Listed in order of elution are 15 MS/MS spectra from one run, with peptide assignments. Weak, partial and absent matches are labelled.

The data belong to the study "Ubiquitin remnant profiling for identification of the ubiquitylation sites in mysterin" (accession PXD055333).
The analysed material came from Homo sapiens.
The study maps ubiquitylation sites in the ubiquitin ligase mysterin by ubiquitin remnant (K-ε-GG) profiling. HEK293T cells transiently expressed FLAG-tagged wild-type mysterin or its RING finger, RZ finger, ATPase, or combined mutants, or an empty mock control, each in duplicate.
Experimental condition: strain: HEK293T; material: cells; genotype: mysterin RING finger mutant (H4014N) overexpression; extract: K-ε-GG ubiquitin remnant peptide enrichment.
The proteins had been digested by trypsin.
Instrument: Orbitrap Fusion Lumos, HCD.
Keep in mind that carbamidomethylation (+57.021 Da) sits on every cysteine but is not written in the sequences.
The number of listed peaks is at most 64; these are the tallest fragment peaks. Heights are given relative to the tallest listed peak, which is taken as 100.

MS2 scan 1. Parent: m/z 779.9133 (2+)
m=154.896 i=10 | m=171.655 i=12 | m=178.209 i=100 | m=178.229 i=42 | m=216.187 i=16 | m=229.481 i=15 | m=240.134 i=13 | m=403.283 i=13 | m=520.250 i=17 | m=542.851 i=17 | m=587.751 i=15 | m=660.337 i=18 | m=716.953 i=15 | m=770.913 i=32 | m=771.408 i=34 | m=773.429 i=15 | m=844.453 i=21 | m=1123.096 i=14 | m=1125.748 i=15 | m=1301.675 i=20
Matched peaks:
y5: 660.337
y6: 773.429
y7: 844.453
y10: 1301.675
b2-H2O: 240.134
prec-H2O^2: 770.913
prec-NH3^2: 771.408
Call: EKSQK[GG]AIQDEIR (90%)
Bond coverage: 4 of 11; Stretches of unproven order: E1-K2, S3-K5, Q8-R12

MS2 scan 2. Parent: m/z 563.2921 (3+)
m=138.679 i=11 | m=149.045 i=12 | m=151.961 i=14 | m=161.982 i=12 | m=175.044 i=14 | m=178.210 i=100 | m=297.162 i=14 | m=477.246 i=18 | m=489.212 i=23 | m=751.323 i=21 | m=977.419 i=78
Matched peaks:
y4: 477.246
y6: 751.323
y8: 977.419
y8^2: 489.212
Call: K[GG]LLNKPENCCGLK (45%); or KLLNK[GG]PENCCGLK (45%)

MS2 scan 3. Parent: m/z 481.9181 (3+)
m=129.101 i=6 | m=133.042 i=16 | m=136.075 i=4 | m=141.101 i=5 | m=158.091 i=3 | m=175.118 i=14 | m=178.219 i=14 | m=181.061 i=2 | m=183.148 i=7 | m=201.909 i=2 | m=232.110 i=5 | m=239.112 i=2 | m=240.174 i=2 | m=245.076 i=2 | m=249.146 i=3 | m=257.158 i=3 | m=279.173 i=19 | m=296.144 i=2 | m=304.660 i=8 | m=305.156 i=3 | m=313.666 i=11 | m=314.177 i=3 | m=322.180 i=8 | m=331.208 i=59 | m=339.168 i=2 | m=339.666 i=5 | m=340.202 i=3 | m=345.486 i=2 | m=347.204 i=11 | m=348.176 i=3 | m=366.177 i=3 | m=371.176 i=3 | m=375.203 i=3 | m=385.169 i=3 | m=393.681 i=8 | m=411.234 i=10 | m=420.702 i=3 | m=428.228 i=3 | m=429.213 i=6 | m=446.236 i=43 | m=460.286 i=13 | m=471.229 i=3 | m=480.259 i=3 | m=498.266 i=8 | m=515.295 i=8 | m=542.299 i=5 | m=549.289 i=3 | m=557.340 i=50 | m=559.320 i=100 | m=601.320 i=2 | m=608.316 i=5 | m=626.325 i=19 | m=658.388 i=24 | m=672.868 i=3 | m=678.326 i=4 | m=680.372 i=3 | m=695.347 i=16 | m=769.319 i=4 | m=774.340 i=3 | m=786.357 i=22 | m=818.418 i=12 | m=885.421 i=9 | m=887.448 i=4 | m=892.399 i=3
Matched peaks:
y1: 175.118
y3: 331.208
y4: 446.236
y5: 559.320
y6: 658.388
y7: 818.418
b3: 411.234
b4: 498.266
b5: 626.325
b5^2: 313.666
b6: 786.357
b6^2: 393.681
b7: 885.421
y1-NH3: 158.091
y2-NH3: 257.158
y4-H2O: 428.228
y4-NH3: 429.213
b4-H2O: 480.259
b5-H2O: 608.316
b5-H2O^2: 304.660
b5-NH3^2: 305.156
b6-NH3^2: 385.169
C(cam) immonium: 133.042
Call: K[GG]PASQCVLDGVR (99%)
Bond coverage: 8 of 11; Stretches of unproven order: K1-A3, G10-V11

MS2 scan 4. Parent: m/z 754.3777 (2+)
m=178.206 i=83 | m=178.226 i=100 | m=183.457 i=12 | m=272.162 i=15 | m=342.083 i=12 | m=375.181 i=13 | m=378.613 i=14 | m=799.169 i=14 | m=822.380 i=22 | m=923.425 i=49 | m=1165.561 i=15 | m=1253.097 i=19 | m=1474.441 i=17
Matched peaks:
y6: 822.380
y7: 923.425
y8: 1165.561
b3: 272.162
Call: SALAK[GG]TFQDEQR (90%)
Bond coverage: 4 of 11; Stretches of unproven order: S1-L3, F7-R12

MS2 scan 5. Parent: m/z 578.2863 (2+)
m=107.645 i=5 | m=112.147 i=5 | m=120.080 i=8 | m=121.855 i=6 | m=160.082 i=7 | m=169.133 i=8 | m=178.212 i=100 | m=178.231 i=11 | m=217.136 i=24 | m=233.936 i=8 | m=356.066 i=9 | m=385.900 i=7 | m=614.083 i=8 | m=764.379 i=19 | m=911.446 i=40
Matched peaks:
y5: 764.379
y6: 911.446
a2: 217.136
F immonium: 120.080
Call: IMFSEMK[GG]R (90%)
Bond coverage: 2 of 7; Stretches of unproven order: I1-M2, S4-R8

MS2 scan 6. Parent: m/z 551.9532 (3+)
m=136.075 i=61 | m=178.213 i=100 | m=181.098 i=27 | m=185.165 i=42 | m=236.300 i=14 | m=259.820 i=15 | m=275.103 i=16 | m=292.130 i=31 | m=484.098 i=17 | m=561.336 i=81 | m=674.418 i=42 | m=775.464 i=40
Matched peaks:
y5: 561.336
y6: 674.418
y7: 775.464
b2: 292.130
b2-NH3: 275.103
Y immonium: 136.075
Call: YQEESK[GG]TLSLVSR (90%)
Bond coverage: 4 of 12; Stretches of unproven order: Y1-Q2, E3-K6, S9-R13

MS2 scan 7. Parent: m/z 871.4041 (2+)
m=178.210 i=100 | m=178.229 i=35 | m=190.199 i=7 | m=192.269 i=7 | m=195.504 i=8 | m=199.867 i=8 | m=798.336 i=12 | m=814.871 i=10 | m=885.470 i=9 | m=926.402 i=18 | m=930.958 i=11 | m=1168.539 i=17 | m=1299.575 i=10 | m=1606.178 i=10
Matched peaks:
y6: 798.336
y7: 926.402
y8: 1168.539
y9: 1299.575
y12^2: 814.871
Call: ISNQMK[GG]QSMEEFR (90%)
Bond coverage: 5 of 12; Stretches of unproven order: S2-Q4, S8-R13

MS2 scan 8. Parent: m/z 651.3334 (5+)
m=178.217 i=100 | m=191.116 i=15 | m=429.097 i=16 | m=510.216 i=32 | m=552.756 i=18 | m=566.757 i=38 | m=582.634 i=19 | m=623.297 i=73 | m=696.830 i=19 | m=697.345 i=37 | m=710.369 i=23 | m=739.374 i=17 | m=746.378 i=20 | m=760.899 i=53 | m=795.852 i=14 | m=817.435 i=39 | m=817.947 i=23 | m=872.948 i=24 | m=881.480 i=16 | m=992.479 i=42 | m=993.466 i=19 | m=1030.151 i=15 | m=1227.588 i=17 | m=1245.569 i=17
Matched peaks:
y9: 992.479
y12^2: 710.369
y13^2: 760.899
y14^2: 817.435
y15^2: 881.480
b9^2: 510.216
b10^2: 566.757
b11: 1245.569
b11^2: 623.297
b12^2: 696.830
b13^2: 746.378
y15-NH3^2: 872.948
b11-H2O: 1227.588
Call: EHLGHESDNLLFVQITGK[GG]KPNFEVGSSR (60%); or EHLGHESDNLLFVQITGKK[GG]PNFEVGSSR (30%)

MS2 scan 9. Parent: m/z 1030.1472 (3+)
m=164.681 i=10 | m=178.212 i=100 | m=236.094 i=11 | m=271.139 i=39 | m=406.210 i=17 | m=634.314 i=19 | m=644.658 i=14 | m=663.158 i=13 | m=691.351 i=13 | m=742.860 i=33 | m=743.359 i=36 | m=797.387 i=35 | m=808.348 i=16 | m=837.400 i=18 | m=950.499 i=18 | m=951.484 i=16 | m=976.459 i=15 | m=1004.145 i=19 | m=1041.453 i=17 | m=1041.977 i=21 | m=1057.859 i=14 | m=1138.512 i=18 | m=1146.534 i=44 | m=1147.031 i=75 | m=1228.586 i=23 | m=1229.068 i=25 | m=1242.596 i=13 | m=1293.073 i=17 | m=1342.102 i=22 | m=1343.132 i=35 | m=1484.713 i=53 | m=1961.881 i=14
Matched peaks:
y6: 837.400
y7: 950.499
y12: 1484.713
y12^2: 742.860
y17^2: 1041.453
y19^2: 1146.534
y22^2: 1342.102
b2: 406.210
b4: 634.314
b5: 797.387
y12^2+i: 743.359
y19^2+i: 1147.031
Call: YK[GG]VEYPIMYSTDPENGHIFNCIQR (90%)
Bond coverage: 7 of 23; Stretches of unproven order: Y1-K2, V3-E4, P6-I7, M8-D12, P13-H17, F19-R24

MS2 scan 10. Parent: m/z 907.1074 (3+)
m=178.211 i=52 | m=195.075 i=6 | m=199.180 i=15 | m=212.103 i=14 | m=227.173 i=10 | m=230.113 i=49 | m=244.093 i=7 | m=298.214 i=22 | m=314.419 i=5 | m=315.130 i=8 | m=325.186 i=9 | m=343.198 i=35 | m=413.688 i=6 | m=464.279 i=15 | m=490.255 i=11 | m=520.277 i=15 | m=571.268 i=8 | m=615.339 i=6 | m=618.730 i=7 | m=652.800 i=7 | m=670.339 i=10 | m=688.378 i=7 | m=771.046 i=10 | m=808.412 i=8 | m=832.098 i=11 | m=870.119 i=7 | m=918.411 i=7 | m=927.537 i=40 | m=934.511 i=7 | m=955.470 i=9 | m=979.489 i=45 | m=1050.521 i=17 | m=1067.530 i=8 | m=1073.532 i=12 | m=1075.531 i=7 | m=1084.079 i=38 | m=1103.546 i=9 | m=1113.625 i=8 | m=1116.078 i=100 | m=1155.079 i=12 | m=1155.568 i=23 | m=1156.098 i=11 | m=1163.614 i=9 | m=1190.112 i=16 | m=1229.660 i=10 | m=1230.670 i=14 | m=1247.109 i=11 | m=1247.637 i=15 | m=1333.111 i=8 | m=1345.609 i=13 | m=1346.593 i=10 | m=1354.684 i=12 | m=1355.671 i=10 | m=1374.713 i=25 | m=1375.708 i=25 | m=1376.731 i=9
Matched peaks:
y8: 979.489
y8^2: 490.255
y9: 1050.521
y10: 1163.614
y12: 1374.713
b2: 244.093
b3: 315.130
b11: 1345.609
y12+i: 1375.708
Call: NEALK[GG]SEEGCIPNIAPDICIAYK (90%)
Bond coverage: 6 of 22; Stretches of unproven order: N1-E2, L4-I11, P12-N13, P16-K23

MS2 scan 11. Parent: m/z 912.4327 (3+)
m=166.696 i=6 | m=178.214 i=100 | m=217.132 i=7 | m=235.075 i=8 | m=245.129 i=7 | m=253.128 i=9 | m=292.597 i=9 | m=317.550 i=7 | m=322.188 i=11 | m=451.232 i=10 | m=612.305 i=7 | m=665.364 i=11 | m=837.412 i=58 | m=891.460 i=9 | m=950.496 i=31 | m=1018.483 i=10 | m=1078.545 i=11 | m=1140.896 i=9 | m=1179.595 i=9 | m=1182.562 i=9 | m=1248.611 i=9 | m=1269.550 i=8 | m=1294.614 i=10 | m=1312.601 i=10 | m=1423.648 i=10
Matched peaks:
y2: 322.188
y3: 451.232
y5: 665.364
y7: 837.412
y8: 950.496
y9: 1078.545
y11: 1312.601
b2: 245.129
b9: 1018.483
b11: 1294.614
b12: 1423.648
a2: 217.132
int. SM[Oxidation]: 235.075
Call: FPAGGK[GG]MSQYLESM[Oxidation]QIGDTIEFR (80%); or FPAGGK[GG]M[Oxidation]SQYLESMQIGDTIEFR (10%)

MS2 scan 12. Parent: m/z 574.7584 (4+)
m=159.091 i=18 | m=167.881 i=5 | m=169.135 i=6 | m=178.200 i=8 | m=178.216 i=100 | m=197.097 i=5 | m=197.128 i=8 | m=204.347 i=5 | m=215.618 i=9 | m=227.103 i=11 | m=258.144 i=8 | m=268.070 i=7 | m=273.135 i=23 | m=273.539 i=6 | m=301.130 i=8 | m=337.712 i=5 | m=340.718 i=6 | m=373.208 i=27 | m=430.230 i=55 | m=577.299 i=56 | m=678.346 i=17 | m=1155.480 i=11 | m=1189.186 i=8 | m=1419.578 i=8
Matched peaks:
y3: 373.208
y4: 430.230
y4^2: 215.618
y5: 577.299
y6: 678.346
b2: 301.130
y2-H2O: 258.144
a2: 273.135
int. PE: 227.103
W immonium: 159.091
Call: NWDDMK[GG]HLWDYTFGPEK (90%)
Bond coverage: 5 of 16; Stretches of unproven order: N1-W2, D3-Y11, P15-K17

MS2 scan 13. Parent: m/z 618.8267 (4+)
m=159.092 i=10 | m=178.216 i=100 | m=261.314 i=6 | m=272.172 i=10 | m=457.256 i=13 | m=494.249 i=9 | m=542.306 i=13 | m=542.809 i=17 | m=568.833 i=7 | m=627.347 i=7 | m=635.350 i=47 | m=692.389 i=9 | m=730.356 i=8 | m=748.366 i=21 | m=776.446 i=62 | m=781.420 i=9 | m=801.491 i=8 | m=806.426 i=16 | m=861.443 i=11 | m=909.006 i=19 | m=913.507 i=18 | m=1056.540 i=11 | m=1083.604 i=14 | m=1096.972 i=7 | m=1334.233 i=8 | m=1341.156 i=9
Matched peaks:
y2: 272.172
y6: 776.446
y7: 913.507
y7^2: 457.256
y9: 1083.604
y9^2: 542.306
y10^2: 635.350
y13^2: 806.426
b6: 748.366
b7: 861.443
b6-H2O: 730.356
int. WGIH: 494.249
W immonium: 159.092
y9^2+i: 542.809
Call: AK[GG]EFTGIDNLWGIHPFFIPR (90%)
Bond coverage: 7 of 19; Stretches of unproven order: A1-G6, D8-L10, G12-I13, P15-I18, P19-R20

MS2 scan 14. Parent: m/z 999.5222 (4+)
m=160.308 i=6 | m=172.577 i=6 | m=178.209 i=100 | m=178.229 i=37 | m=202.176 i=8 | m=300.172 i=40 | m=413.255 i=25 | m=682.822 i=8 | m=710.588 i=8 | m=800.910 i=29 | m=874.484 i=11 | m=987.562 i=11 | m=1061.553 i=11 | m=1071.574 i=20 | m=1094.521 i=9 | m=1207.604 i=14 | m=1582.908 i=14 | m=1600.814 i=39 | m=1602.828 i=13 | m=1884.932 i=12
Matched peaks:
y6: 874.484
y7: 987.562
y13: 1600.814
y13^2: 800.910
b2: 300.172
b3: 413.255
b13: 1582.908
Call: IWLVPIDFDKLEIPQPDFEVPGADCLLSK[GG]EQLR (60%)

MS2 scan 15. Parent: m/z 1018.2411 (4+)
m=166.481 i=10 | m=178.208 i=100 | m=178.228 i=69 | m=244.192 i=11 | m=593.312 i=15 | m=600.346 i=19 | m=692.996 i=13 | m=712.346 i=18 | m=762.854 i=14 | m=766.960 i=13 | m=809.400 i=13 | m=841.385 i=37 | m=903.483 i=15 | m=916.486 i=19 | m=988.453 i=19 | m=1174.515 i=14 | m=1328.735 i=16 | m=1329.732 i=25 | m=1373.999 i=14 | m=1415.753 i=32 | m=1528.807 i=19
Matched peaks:
y5: 600.346
y8: 916.486
y11: 1328.735
y12: 1415.753
b6: 712.346
b7: 841.385
b8: 988.453
b10: 1174.515
y11+i: 1329.732
Call: HFNDVVEFGENQEFTDDIEYLLSGLK[GG]STQPLNTR (60%)